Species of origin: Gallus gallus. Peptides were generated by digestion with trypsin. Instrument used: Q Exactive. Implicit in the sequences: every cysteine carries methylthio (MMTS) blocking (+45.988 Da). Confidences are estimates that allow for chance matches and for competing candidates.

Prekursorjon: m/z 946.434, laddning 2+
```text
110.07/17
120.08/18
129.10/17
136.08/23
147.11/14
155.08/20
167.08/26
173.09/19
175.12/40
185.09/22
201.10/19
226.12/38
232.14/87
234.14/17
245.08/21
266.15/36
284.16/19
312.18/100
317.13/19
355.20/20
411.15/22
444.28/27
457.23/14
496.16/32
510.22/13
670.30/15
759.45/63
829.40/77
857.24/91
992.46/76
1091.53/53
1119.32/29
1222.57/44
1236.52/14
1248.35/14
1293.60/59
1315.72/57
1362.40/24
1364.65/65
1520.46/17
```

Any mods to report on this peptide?
The answer is no.

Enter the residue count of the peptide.
It has 17 residues.

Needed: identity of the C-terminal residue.
R = arginine.

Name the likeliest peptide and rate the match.
DEPSVAAMVYPFTGDHR [99%]

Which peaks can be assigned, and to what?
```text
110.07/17 [immonium H]
120.08/18 [immonium F]
129.10/17 [none]
136.08/23 [immonium Y]
147.11/14 [none]
155.08/20 [none]
167.08/26 [PS-H2O internal]
173.09/19 [none]
175.12/40 [y1]
185.09/22 [PS internal]
201.10/19 [none]
226.12/38 [none]
232.14/87 [none]
234.14/17 [none]
245.08/21 [b2]
266.15/36 [none]
284.16/19 [none]
312.18/100 [y2]
317.13/19 [none]
355.20/20 [PSVA internal]
411.15/22 [b4-H2O]
444.28/27 [none]
457.23/14 [none]
496.16/32 [none]
510.22/13 [b5-H2O]
670.30/15 [b7]
759.45/63 [none]
829.40/77 [y7]
857.24/91 [none]
992.46/76 [y8]
1091.53/53 [y9]
1119.32/29 [none]
1222.57/44 [y10]
1236.52/14 [none]
1248.35/14 [none]
1293.60/59 [y11]
1315.72/57 [none]
1362.40/24 [none]
1364.65/65 [y12]
1520.46/17 [none]
```

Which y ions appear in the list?
y1, y2, y7, y8, y9, y10, y11 and y12.

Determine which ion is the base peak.
Peak at m/z 312.18, assigned y2: the last 2 residues (HR), charge 1+.

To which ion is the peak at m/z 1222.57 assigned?
m/z 1222.57 is y10: the last 10 residues (MVYPFTGDHR), charge 1+.